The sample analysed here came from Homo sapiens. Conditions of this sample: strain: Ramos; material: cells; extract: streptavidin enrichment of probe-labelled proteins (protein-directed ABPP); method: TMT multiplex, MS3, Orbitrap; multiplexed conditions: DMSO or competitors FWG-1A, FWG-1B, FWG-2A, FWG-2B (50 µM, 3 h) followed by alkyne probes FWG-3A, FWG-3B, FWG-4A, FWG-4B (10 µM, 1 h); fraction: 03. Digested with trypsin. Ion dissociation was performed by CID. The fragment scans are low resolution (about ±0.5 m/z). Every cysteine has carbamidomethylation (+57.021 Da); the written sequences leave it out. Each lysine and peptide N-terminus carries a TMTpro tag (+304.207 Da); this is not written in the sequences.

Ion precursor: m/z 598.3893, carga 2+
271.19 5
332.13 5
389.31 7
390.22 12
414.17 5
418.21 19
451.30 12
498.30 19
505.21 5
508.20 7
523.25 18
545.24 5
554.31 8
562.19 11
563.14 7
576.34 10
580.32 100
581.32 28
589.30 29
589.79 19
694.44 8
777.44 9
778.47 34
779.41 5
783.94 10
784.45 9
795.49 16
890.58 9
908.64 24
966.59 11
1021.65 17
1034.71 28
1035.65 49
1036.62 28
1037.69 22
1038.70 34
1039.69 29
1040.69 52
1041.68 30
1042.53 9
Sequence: IYLTLLR (75%); else LYITLIR (25%)
Peak identities for the first candidate:
* 271.19 = y2-NH3+
* 390.22 = a1+ or y6++
* 418.21 = b1+
* 581.32 = b2+
* 589.30 = parent-H2O++
* 694.44 = b3+
* 777.44 = b4-H2O+
* 778.47 = y6+
* 779.41 = y6+ iso1
* 795.49 = b4+
* 890.58 = b5-H2O+
* 908.64 = b5+
* 1021.65 = b6+